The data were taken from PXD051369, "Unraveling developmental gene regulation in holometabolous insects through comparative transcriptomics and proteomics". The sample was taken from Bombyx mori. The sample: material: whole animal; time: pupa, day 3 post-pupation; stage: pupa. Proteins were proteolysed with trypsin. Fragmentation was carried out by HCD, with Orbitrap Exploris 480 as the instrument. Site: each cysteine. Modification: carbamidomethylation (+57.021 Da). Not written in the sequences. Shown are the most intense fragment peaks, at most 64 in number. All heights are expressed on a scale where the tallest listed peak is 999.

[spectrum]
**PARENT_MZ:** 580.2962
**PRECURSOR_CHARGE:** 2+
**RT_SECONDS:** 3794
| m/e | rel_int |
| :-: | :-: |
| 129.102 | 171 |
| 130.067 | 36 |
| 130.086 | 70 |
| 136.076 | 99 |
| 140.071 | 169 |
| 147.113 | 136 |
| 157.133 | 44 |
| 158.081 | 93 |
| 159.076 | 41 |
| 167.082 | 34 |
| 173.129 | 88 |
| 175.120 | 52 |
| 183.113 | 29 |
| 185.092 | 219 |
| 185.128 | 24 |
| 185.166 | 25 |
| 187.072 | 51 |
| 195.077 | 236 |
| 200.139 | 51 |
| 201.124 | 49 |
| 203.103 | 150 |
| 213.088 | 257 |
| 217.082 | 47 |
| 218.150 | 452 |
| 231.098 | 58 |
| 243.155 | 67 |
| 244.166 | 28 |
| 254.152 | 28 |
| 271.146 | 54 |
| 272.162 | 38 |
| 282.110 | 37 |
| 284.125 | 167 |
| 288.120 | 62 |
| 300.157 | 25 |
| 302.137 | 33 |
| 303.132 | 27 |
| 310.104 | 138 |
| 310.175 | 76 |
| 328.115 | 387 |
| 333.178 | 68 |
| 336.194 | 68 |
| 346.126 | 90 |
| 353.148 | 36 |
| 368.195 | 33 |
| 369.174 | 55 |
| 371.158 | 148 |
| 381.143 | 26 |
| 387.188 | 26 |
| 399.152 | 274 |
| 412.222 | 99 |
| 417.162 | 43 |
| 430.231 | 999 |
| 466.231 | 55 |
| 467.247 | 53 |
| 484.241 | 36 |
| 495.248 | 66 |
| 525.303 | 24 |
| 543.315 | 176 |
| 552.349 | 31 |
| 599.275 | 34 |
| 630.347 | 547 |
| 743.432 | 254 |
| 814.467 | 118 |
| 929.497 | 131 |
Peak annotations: {"y1-H2O": 129.102, "y1-NH3": 130.086, "y1": 147.113, "int AL-CO": 157.133, "int DA-CO": 159.076, "int AL": 185.128, "int DA": 187.072, "y2-H2O": 200.139, "y2-NH3": 201.124, "a2": 203.103, "b2-H2O": 213.088, "int TD": 217.082, "y2": 218.150, "b2": 231.098, "y5^2": 272.162, "int PDA": 284.125, "int TDA": 288.120, "int DAL": 300.157, "b3-H2O": 328.115, "y3": 333.178, "b3": 346.126, "int DALS": 387.188, "b4-H2O": 399.152, "y4-H2O": 412.222, "b4": 417.162, "y4": 430.231, "y5-H2O": 525.303, "y5": 543.315, "y6": 630.347, "y7": 743.432, "y8": 814.467, "y9": 929.497}
Matches:
- ETDALSLPDAK [99%]
Modified residues: none | Precursor mass error: +0.9 ppm | Explained intensity: 70% | Bonds covered: 9 of 10 | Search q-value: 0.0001 | Protein: Nidogen (100286769, A0A8R2G7Q2) | Protein positions: 186-196 | Order not shown by the fragments: E1-T2